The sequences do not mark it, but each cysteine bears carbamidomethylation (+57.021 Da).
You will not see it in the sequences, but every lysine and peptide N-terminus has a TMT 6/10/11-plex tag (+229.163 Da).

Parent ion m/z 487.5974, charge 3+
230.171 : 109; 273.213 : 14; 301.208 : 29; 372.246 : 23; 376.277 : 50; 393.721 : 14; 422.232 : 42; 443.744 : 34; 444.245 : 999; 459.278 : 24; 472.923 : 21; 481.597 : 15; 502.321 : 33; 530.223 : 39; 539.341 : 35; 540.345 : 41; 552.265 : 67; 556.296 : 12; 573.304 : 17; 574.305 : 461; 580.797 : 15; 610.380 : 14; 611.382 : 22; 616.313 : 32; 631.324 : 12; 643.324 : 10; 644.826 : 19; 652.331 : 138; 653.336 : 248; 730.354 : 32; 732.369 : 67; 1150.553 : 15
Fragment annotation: nothing assigned
Assignment: unknown
Neutral mass: 1459.770 Da

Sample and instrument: Species sampled: Chlamydomonas reinhardtii. Sample details: material: extracellular vesicles from culture medium. Protease used: trypsin. Spectra from Orbitrap Fusion, fragmentation method HCD.